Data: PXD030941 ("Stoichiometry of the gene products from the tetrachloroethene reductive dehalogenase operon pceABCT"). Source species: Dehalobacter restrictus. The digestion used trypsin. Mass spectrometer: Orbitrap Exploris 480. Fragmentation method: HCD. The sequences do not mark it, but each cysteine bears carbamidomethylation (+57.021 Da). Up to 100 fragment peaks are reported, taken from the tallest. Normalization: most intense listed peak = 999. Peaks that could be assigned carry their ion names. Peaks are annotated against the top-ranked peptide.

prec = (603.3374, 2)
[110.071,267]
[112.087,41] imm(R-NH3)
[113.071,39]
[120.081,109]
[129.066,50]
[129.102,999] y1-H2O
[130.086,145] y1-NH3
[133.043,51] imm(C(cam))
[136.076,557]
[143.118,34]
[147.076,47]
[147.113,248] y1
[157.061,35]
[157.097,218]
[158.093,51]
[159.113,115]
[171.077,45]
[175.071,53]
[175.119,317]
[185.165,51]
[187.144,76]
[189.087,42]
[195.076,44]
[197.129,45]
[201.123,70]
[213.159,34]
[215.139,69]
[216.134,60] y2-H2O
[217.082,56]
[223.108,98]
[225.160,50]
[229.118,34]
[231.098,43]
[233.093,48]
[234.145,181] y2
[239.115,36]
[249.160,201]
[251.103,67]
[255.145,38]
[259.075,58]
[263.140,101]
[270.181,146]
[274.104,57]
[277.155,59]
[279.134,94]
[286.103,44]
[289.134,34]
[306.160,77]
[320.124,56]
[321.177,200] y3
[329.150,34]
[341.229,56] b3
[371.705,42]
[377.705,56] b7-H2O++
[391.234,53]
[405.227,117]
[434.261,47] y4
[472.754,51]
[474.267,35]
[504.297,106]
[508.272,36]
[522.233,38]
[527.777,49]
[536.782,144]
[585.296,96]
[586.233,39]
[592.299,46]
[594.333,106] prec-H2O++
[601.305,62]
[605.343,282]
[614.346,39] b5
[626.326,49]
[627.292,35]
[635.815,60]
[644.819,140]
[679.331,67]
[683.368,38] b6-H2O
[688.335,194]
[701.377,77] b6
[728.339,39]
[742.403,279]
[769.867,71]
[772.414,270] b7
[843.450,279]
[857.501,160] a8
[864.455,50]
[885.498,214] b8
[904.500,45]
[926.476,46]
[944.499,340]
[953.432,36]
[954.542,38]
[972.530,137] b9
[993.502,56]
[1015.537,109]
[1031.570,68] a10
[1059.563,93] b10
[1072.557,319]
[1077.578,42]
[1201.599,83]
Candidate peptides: {"RLALCSALSSK": 0.99}
PTMs: only the fixed ones
Chemical formula: C50H92N16O16S
Calculated mass: 1204.6598 Da
Matched intensity: 31%
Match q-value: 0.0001
Protein match: Large ribosomal subunit protein uL4 (rplD, A0A857DH75)
Protein positions: 107-117
Species: Dehalobacter restrictus
Measured neutral mass: 1204.660 Da
Order not fixed by the main ion series: R1-A3, L4-C5
Probable second peptide in the scan: GVIYSSEGATTHTVVMR, 3+, precursor 603.31. Ions: 157.097 is b2; 175.119 is y1; 270.181 is b3; 306.160 is y2; 405.227 is y3; 504.297 is y4; 605.343 is y5; 742.403 is y6; 843.450 is y7; 944.499 is y8; 1015.537 is y9; 1072.557 is y10; 1201.599 is y11